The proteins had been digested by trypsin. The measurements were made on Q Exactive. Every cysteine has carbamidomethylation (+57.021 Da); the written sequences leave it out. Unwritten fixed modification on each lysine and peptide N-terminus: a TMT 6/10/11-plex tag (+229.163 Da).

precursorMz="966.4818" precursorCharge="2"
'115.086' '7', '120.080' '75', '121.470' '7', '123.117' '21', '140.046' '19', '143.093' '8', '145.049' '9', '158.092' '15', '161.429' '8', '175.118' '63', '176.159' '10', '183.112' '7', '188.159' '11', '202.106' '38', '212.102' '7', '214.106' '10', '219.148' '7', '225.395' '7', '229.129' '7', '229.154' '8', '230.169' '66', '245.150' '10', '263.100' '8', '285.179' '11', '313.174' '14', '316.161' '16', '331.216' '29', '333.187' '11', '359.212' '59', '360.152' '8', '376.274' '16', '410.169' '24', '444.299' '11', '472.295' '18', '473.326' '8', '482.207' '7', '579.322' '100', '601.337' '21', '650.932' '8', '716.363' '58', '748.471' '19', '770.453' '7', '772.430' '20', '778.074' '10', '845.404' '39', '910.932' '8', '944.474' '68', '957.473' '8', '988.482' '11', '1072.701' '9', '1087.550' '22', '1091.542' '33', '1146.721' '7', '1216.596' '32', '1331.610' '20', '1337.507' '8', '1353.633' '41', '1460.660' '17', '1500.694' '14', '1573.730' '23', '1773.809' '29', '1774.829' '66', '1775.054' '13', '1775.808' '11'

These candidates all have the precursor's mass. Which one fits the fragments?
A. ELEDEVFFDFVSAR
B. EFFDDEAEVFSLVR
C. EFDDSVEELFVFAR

Option A, ELEDEVFFDFVSAR. Matched fragment ions of the b and y series: 17 for A, 3 for B and 3 for C.

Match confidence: 99%
Peaks accounted for: [(175.118, "y1"), (333.187, "y3"), (579.322, "y5"), (988.482, "y8"), (1087.550, "y9"), (1216.596, "y10"), (1331.610, "y11"), (1460.660, "y12"), (359.212, "b1"), (472.295, "b2"), (601.337, "b3"), (716.363, "b4"), (845.404, "b5"), (944.474, "b6"), (1091.542, "b7"), (1353.633, "b9"), (1500.694, "b10"), (158.092, "y1-NH3"), (229.129, "y2-NH3"), (316.161, "y3-NH3"), (331.216, "a1"), (444.299, "a2"), (957.473, "prec-H2O 2+"), (263.100, "internal FD"), (410.169, "internal FFD"), (120.080, "immonium F"), (230.169, "cleaved tag")]